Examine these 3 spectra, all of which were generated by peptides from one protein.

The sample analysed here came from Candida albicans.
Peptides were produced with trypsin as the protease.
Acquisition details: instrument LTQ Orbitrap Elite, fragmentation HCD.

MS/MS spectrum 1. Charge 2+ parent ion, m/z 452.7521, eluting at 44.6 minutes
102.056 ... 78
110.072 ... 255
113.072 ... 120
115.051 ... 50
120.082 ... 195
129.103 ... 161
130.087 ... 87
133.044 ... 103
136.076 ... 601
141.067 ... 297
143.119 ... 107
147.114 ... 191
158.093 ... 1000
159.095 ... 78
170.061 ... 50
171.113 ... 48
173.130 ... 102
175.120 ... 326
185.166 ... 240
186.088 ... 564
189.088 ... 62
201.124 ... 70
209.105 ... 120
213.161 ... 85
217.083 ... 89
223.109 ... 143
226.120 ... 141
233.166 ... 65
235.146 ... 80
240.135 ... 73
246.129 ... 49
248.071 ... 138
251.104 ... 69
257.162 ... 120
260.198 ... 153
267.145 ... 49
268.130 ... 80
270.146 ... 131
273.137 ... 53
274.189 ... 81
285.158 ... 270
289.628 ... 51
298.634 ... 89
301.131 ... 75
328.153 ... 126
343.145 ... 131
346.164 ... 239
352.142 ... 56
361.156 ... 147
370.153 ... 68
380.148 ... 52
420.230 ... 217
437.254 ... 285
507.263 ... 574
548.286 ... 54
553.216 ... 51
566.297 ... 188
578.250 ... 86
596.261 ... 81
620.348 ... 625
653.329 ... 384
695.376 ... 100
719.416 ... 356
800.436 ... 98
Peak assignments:
* 147.114 = y1 +K
* 260.198 = y2 +L
* 420.230 = y3 +C[Carbamidomethyl]
* 507.263 = y4 +S
* 620.348 = y5 +I
* 719.416 = y6 +V
* 186.088 = b2 +NA
* 285.158 = b3 +V
* 129.103 = y1-H2O
* 130.087 = y1-NH3
* 267.145 = b3-H2O
* 268.130 = b3-NH3
* 158.093 = a2
* 257.162 = a3
* 343.145 = ISC[Carbamidomethyl]-H2O internal
* 361.156 = ISC[Carbamidomethyl] internal
* 133.044 = imm(C(cam))
* 159.095 = a2 M+1
Putative IDs:
* NAVISC[Carbamidomethyl]LK (99%)

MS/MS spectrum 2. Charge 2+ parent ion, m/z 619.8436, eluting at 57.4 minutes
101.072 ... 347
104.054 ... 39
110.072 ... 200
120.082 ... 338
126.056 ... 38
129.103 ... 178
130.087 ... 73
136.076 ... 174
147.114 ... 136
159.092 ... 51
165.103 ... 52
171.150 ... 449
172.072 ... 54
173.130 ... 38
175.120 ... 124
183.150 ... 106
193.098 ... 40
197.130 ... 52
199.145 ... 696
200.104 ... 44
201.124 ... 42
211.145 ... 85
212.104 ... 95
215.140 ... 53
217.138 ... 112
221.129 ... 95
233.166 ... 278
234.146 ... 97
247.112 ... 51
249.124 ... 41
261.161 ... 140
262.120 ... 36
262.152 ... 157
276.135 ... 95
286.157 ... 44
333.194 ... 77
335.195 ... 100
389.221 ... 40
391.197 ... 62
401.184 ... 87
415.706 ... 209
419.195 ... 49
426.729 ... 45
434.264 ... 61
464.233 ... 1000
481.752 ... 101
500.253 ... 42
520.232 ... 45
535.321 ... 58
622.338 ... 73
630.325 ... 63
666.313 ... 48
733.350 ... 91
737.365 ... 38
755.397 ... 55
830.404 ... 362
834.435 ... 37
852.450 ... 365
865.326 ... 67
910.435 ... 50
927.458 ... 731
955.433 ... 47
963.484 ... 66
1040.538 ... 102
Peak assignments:
* 175.120 = y1 +R
* 262.152 = y2 +S
* 391.197 = y3 +E
* 733.350 = y6 +NVE
* 830.404 = y7 +P
* 415.706 = y7++
* 927.458 = y8 +P
* 464.233 = y8++
* 1040.538 = y9 +I
* 199.145 = b2 +VV
* 910.435 = y8-NH3
* 171.150 = a2
* 183.150 = IP-CO internal
* 211.145 = IP internal
* 212.104 = PN internal
* 666.313 = PPNVEE internal
Putative IDs:
* VVIPPNVEESR (99%)

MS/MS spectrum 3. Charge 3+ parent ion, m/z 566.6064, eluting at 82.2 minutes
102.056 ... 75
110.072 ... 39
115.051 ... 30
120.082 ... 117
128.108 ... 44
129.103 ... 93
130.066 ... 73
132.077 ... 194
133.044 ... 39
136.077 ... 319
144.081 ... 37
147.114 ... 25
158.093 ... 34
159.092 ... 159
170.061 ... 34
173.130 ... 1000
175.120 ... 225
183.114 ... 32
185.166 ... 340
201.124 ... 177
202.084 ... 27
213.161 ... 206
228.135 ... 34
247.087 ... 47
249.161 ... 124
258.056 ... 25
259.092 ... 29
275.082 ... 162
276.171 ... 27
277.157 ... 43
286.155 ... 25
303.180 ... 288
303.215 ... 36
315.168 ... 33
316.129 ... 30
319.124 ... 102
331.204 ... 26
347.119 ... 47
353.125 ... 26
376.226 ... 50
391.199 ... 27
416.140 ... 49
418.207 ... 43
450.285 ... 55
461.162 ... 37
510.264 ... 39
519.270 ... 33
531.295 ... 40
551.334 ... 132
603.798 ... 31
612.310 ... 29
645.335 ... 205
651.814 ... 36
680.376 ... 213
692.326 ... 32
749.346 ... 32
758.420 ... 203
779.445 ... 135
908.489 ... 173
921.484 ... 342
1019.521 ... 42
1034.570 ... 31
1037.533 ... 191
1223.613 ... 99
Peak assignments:
* 175.120 = y1 +R
* 303.215 = y2 +K
* 450.285 = y3 +F
* 551.334 = y4 +T
* 276.171 = y4++
* 680.376 = y5 +E
* 779.445 = y6 +V
* 908.489 = y7 +E
* 1037.533 = y8 +E
* 519.270 = y8++
* 1223.613 = y9 +W
* 612.310 = y9++
* 692.326 = y10++ +C[Carbamidomethyl]
* 749.346 = y11++ +N
* 201.124 = b2 +SL
* 315.168 = b3 +N
* 158.093 = y1-NH3
* 1019.521 = y8-H2O
* 510.264 = y8-H2O++
* 603.798 = y9-NH3++
* 183.114 = b2-H2O
* 173.130 = a2
* 228.135 = LN internal
* 247.087 = NC[Carbamidomethyl]-CO internal
* 259.092 = EE internal
* 275.082 = NC[Carbamidomethyl] internal
* 316.129 = WE internal
* 319.124 = C[Carbamidomethyl]W-CO internal
* 347.119 = C[Carbamidomethyl]W internal
* 461.162 = NC[Carbamidomethyl]W internal
* 102.056 = imm(E)
* 120.082 = imm(F)
* 133.044 = imm(C(cam))
* 159.092 = imm(W)
Putative IDs:
* SLNC[Carbamidomethyl]WEEVETFKR (99%)
Probable second peptide in the scan: VLYLNLDQR, 2+, precursor 567.32. Ions: b2 213.161, y2 303.180, b3 376.226, y3 418.207, y4 531.295, y5 645.335, y6 758.420, y7 921.484, y8 1034.570

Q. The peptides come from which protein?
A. MICOS complex subunit MIC19 (CAALFM_C100450CA, A0A1D8PC73).

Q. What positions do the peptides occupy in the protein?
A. VVIPPNVEESR (109-119), NAVISCLK (120-127), SLNCWEEVETFKR (133-145).

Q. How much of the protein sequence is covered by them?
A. Of the 150 residues in the protein, the peptides cover 32, or 21%.